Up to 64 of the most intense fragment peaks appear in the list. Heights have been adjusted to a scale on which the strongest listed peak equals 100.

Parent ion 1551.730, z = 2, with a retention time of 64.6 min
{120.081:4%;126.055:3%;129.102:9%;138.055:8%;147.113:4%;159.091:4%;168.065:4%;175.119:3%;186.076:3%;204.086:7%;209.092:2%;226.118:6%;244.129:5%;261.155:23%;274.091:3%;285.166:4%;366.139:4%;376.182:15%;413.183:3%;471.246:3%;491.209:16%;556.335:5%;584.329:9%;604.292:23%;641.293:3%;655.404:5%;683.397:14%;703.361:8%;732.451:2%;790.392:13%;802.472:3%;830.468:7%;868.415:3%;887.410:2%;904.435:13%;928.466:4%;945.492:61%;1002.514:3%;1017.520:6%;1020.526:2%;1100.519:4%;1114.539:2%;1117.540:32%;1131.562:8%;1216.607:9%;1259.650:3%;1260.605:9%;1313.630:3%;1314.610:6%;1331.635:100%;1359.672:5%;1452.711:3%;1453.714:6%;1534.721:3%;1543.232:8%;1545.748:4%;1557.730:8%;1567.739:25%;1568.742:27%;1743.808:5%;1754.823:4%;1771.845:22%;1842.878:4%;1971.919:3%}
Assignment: RQWIVFDGDVDPEWVENLNSVLDDNK, 0.90
Explained intensity: 81%; Bond coverage: 23 of 25; Taxon: Homo sapiens; Order not shown by the fragments: R1-Q2, P12-E13
Ions assigned:
147.113 y1
261.155 y2
376.182 y3
491.209 y4
604.292 y5
703.361 y6
790.392 y7
904.435 y8
1017.520 y9
1131.562 y10
1260.605 y11
1359.672 y12
1545.748 y13
1771.845 y15
285.166 b2
471.246 b3
584.329 b4
683.397 b5
830.468 b6
945.492 b7
1002.514 b8
1117.540 b9
1216.607 b10
1331.635 b11
1557.730 b13
1743.808 b14
1842.878 b15
1971.919 b16
129.102 y1-H2O
244.129 y2-NH3
887.410 y8-NH3
1114.539 y10-NH3
1754.823 y15-NH3
928.466 b7-NH3
1100.519 b9-NH3
1313.630 b11-H2O
1314.610 b11-NH3
556.335 a4
655.404 a5
802.472 a6
1543.232 prec-NH3^2+
413.183 internal-PEW
641.293 internal-PEWVE
120.081 imm. F
159.091 imm. W

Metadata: The sample was sourced from Homo sapiens. Sample details: strain: HEK293; material: cells; extract: total proteome; method: SILAC labelling; fraction: 01. Proteins were proteolysed with trypsin. The peptide ions were fragmented by HCD.